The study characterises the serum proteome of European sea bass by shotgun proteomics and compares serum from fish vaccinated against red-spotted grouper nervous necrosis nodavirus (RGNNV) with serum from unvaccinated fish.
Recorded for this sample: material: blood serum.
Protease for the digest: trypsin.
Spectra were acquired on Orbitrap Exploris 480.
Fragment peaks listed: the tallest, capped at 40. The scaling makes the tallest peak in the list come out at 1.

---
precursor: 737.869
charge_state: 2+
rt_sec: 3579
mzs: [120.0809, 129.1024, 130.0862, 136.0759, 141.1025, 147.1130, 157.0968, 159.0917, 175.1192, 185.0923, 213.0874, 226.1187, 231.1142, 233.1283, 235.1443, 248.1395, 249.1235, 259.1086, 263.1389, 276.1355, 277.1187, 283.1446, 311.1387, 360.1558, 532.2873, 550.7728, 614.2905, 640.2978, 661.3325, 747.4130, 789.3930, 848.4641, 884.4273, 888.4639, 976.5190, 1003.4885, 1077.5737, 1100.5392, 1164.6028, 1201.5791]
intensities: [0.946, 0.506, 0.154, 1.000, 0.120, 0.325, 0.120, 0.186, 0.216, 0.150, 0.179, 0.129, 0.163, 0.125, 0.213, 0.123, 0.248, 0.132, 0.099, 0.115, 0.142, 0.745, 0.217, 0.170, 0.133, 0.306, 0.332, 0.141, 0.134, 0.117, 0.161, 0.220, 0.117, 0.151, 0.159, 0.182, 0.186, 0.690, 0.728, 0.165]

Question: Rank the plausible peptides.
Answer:
1. FYSTQTRPQSLF (prob. 99%)

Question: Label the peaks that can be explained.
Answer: 747.4130 = y6, 848.4641 = y7, 976.5190 = y8, 1077.5737 = y9, 1164.6028 = y10, 311.1387 = b2, 884.4273 = b7, 283.1446 = a2, 226.1187 = int. PQ, 120.0809 = F immonium, 136.0759 = Y immonium

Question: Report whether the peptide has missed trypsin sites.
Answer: No, none.